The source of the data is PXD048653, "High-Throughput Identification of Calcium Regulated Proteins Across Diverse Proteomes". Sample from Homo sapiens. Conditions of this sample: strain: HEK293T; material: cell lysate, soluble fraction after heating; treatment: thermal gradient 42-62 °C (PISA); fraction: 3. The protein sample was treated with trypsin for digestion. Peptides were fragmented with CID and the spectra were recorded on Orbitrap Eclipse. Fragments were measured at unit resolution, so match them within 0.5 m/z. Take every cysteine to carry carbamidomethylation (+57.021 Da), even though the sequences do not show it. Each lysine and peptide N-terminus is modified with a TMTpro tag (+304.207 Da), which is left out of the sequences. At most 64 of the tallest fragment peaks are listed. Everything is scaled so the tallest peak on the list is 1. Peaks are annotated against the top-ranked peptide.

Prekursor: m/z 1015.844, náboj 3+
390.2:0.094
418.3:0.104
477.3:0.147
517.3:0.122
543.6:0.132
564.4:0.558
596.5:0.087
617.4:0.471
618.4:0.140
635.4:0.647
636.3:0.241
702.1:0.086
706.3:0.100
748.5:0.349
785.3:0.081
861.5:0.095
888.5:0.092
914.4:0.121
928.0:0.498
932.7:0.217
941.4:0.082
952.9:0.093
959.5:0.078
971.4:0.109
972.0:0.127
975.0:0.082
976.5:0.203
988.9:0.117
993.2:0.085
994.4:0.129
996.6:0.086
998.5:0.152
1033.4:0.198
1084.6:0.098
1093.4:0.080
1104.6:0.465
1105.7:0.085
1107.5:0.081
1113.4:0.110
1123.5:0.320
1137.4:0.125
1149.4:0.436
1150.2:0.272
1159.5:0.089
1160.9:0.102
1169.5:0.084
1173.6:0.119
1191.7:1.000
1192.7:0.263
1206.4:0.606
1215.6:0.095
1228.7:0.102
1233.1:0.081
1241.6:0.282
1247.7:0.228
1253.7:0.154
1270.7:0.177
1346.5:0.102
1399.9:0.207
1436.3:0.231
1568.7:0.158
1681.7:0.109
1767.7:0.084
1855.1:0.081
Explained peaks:
y3 +QSR: 390.2
y4 +S: 477.3
y5 +S: 564.4
y6 +A: 635.4
y7 +I: 748.5
y8 +L: 861.5
y9 +D: 976.5
y10 +F: 1123.5
y11 +F: 1270.7
y16: 1855.1
y16^2: 928.0
y17^2 +S: 971.4
b1 +I: 418.3
b3 +AQ: 617.4
b6 +PSM: 932.7
b7^2 +T: 517.3
b8 +A: 1104.6
b9 +S: 1191.7
b9^2: 596.5
b14^2: 888.5
b17^2 +FFD: 1093.4
b18^2 +L: 1149.4
b19^2 +I: 1206.4
b20^2 +A: 1241.6
b24^2: 1436.3
y9-NH3: 959.5
y11-NH3: 1253.7
b9-H2O: 1173.6
y12 or b11-NH3: 1399.9
b3 13C: 618.4
y6 13C: 636.3
b8 13C: 1105.7
b9 13C: 1192.7
Putative peptide: IAQPSMTASPQTEEFFDLIASSQSR (near certain, 99%)
Calculated mass: 3044.5086 Da | Matched intensity: 71% | Bonds covered: 16 of 24 | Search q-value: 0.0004 | Source protein: G-protein-signaling modulator 1 (GPSM1, Q86YR5) | Location: 537-561 | Species: Homo sapiens | Precursor neutral mass: 3044.510 Da | Stretches of unproven order: A2-Q3, P4-M6, P10-E14, Q23-S24